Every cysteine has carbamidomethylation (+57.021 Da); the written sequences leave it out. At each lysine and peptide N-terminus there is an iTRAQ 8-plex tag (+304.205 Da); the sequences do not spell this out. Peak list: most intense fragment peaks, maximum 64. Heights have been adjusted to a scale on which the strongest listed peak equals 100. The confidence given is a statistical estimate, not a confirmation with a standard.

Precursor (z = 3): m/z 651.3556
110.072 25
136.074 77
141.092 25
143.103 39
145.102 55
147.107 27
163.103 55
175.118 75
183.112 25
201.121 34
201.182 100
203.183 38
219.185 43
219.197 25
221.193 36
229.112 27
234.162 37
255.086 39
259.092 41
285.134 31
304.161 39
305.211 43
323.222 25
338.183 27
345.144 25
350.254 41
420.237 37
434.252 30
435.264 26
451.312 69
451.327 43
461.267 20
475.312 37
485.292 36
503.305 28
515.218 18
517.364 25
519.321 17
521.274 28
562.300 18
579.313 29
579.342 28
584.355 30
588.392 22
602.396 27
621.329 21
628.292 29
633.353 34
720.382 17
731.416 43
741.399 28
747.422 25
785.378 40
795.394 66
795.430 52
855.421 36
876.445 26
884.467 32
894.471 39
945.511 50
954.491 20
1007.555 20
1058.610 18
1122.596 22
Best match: PTVEVDLVTDQLYR
Confidence: 99%
Lower-ranked matches: none
PTMs: only the fixed ones; Elemental formula: C80[13C]7H142N21[15N]O28; Calculated mass: 1951.0569 Da; Explained intensity: 28%; Bond coverage: 9 of 13; Observed mass: 1951.045 Da; Residues whose order the peaks leave open: P1-T2, V3-E4, T9-D10, Q11-L12
Marked peaks:
- immonium Y, 136.074
- y1, 175.118
- tag ion, 305.211
- y2, 338.183
- a2, 475.312
- b2, 503.305
- y4-NH3, 562.300
- y4, 579.313
- b4, 731.416
- y6, 795.394
- y7-H2O, 876.445
- y7, 894.471
- b6, 945.511
- y8, 1007.555
- b7, 1058.610
- y9, 1122.596

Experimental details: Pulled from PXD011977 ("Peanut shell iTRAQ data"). The sample comes from Arachis hypogaea. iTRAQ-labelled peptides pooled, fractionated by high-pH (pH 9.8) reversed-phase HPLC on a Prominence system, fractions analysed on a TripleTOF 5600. Conditions of this sample: run type: fraction series; material: shell; extract: high-pH reversed-phase peptide fraction; itraq channels: mixed treatment conditions. The proteins underwent trypsin digestion. Measurements were performed with TripleTOF 5600 as the instrument.